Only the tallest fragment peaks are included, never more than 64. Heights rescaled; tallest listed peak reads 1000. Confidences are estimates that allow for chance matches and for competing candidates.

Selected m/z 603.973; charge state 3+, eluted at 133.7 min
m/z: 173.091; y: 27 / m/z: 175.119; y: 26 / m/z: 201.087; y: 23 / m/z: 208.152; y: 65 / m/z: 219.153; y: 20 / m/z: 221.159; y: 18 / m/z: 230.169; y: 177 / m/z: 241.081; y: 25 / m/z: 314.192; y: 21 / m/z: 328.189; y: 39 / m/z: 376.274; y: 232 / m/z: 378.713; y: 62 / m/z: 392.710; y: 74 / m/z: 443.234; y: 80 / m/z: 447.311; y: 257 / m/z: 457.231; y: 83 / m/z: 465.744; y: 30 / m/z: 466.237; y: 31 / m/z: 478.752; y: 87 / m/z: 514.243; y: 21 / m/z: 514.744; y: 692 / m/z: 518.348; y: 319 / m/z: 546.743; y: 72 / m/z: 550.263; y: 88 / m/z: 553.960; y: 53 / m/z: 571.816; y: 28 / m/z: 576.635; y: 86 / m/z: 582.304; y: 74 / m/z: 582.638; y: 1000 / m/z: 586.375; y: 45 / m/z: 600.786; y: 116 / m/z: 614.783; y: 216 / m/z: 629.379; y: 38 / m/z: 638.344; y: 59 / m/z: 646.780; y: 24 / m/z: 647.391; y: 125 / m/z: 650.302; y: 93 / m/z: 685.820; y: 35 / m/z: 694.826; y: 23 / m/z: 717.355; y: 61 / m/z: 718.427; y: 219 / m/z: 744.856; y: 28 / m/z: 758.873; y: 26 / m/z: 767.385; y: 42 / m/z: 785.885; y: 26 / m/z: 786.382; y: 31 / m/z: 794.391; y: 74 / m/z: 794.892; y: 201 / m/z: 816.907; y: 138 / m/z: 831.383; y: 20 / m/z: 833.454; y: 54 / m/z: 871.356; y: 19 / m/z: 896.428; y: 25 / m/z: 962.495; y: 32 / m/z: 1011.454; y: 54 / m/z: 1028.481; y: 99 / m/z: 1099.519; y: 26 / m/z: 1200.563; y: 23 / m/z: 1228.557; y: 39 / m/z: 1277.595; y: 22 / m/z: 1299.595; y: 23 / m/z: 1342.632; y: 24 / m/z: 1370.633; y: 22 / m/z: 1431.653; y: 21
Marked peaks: 376.27 y1; 447.31 y2; 518.35 y3; 647.39 y4; 718.43 y5; 833.45 y6; 962.50 y7; 1277.60 y10; 717.36 y11²⁺; 546.74 b7²⁺; 646.78 b9²⁺; 629.38 y4-H2O; 831.38 b5-NH3; 1028.48 b7-CH4SO; 1099.52 b8-CH4SO; 1228.56 b9-CH4SO; 1299.60 b10-CH4SO; 1370.63 b11-CH4SO; 582.64 prec-CH4SO³⁺; 230.17 tag ion
Proposed sequence: (tmt)-M(ox)RGEEEDAEAAK(tmt), probability 99%
PTMs: a TMT 6/10/11-plex tag on the N-terminus, oxidation on M1 and a TMT 6/10/11-plex tag on K12 | Calculated monoisotopic mass: 1808.8980 Da | Explained intensity: 48% | Bonds covered: 9 of 11 | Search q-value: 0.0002 | From protein: Uncharacterized protein (CHLRE_11g482001v5, A0A2K3D8S7) | Organism: Chlamydomonas reinhardtii | Neutral mass: 1808.897 Da | Order not shown by the fragments: G3-E5

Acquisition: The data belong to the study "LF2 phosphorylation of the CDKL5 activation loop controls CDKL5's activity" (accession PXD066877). The biological material was derived from Chlamydomonas reinhardtii. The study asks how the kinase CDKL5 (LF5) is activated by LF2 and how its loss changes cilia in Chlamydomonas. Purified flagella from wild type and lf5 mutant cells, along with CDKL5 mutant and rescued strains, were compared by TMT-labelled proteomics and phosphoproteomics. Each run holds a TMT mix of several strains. The sample was digested using trypsin. Fragment ions were generated by HCD.